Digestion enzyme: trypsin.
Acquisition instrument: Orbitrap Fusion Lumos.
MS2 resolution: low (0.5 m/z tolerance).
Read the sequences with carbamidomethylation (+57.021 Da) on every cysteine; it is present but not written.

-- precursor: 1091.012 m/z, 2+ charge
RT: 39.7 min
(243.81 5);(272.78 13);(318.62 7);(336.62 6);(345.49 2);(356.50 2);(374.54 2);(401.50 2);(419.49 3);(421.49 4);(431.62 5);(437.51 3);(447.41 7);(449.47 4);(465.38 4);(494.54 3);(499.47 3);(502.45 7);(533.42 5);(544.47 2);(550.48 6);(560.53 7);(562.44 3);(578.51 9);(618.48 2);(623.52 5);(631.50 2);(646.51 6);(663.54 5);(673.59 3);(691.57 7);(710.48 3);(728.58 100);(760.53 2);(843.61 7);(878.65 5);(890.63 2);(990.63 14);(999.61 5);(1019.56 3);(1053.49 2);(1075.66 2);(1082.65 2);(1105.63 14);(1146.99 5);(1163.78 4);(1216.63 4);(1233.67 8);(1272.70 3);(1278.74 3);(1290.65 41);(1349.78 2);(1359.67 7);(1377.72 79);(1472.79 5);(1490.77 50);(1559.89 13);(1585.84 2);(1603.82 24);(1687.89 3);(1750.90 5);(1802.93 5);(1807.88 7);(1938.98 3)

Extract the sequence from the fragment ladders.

With a charge of 2+, the precursor at m/z 1091.012 amounts to 2180.009 Da as a neutral molecule.

In the y series, reading runs from the C-terminus and begins at water plus a proton (19.018):
y? 401.50: +382.48 = a gap that this step does not resolve
y? 502.45: +100.95 = T
y? 631.50: +129.05 = E
y? 728.58: +97.08 = P
y? 843.61: +115.03 = D
y? 990.63: +147.02 = F
y? 1105.63: +115.00 = D
y? 1233.67: +128.04 = K/Q
y? 1290.65: +56.98 = G
y? 1377.72: +87.07 = S
y? 1490.77: +113.05 = L/I
y? 1603.82: +113.05 = L/I
y? 1750.90: +147.08 = F
y? 1807.88: +56.98 = G
y? 1938.98: +131.10 = M
Last y ion to MH+: 242.04 = possibly E + L/I, or K/Q + N (order not shown)

Take a proton (1.007) as the start and read the b series from the N-terminus:
b? 578.51: +577.50 = a gap that this step does not resolve
b? 691.57: +113.06 = L/I

That gives {242.04}MGFLLSG(K/Q)DFDPET{382.48}; these steps do not settle the rest. Any L could be I.

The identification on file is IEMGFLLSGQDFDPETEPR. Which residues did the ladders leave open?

242.04 Da is IE, whose residues add up to 242.127.
382.48 Da is EPR, whose residues add up to 382.196.
Calculated mass 2180.010 Da; observed 2180.009 Da.

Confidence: secure, 99%
Peak annotations:
y(6): 728.58
y(12): 1377.72
y(13): 1490.77
y(11): 1290.65
y(14): 1603.82
y(8): 990.63
y(9): 1105.63
b(5): 578.51
y(10): 1233.67
y(4): 502.45
b(5)-18: 560.53
y(7): 843.61
b(6): 691.57
y(12)-18: 1359.67
y(16): 1807.88
a(5): 550.48
y(13)-18: 1472.79
a(6): 663.54
y(15): 1750.90
a(11): 1163.78
y(10)-17: 1216.63
y(6)-18: 710.48
b(6)-18: 673.59
y(17): 1938.98
y(11)-18: 1272.70
y(5): 631.50
y(14)-18: 1585.84
y(3): 401.50
b(3)-18: 356.50